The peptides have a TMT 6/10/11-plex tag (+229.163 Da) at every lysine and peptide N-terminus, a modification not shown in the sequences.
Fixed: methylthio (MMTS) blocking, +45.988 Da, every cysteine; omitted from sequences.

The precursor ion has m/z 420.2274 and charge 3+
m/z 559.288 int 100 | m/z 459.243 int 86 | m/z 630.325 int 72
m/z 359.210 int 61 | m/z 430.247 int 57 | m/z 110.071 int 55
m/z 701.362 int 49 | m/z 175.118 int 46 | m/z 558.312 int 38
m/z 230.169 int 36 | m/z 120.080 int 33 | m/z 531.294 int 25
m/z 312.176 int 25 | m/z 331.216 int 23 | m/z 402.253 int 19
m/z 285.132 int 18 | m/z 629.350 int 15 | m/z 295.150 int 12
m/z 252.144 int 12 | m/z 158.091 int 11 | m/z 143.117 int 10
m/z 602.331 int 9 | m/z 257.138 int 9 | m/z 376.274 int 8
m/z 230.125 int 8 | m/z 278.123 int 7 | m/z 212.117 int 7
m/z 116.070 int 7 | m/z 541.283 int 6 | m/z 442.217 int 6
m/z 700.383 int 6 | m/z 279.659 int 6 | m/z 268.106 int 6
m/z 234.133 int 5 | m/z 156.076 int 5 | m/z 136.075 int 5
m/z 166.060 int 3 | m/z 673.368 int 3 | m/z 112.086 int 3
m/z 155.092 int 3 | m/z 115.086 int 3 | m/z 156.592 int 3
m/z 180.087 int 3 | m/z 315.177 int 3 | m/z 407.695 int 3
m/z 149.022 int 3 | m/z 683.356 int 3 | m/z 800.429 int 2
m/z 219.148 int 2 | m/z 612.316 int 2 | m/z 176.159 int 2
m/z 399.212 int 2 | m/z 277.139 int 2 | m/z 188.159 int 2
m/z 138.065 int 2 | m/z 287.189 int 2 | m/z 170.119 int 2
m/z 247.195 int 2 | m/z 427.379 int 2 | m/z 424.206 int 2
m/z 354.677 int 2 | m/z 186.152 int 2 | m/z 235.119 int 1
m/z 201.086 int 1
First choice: EAEAAVFHR
Confidence in the match: very high, 99%
Also possible: none
Explained intensity: 89%
Backbone bonds with an ion: 8 of 8
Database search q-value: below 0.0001
Order taken from the database: none
Fragment annotation: y1 +R = 175.12 | y2 +H = 312.18 | y2^2 = 156.59 | y3 +F = 459.24 | y3^2 = 230.13 | y4 +V = 558.31 | y4^2 = 279.66 | y5 +A = 629.35 | y5^2 = 315.18 | y6 +A = 700.38 | y6^3 = 234.13 | b1 +E = 359.21 | b2 +A = 430.25 | b3 +E = 559.29 | b4 +A = 630.33 | b5 +A = 701.36 | b6 +V = 800.43 | y1-17 = 158.09 | y2-17 = 295.15 | y3-17 = 442.22 | b3-18 = 541.28 | b4-18 = 612.32 | b5-18 = 683.36 | a1 = 331.22 | a2 = 402.25 | a3 = 531.29 | a4 = 602.33 | a5 = 673.37 | AE internal = 201.09 | FH-28 internal = 257.14 | FH internal = 285.13 | immonium H = 110.07 | immonium R-17 = 112.09 | immonium F = 120.08 | cleaved tag = 230.17

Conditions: The study covers Mus musculus and Rattus norvegicus. Digestion: trypsin. Source instrument: Q Exactive HF.